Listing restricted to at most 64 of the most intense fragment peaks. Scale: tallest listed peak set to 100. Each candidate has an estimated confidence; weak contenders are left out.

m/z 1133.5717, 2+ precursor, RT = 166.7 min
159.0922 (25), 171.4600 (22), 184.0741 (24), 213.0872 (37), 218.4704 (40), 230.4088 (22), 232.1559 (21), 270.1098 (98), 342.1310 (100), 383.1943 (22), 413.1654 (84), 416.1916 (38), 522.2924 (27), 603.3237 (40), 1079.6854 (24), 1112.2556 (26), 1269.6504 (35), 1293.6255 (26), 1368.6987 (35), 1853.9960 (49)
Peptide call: DPEAPIFQVADYGLVEDLFK
Certainty: 0.90
Theoretical neutral mass: 2265.1205 Da
Error: +3.7 ppm
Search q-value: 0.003
Fragment matches: b3 (342.1310) | b4 (413.1654) | y16 (1853.9960) | b2 (213.0872) | y11 (1269.6504) | y12 (1368.6987) | y4 (522.2924)

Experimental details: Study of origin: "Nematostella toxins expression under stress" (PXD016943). The origin of the sample is Nematostella vectensis. Sample conditions: material: whole polyps (3 females pooled); strain: North Carolina population; treatment: control (20 °C, normal conditions). The digesting enzyme was trypsin. Mass spectrometer: Q Exactive. Fragmentation method: HCD.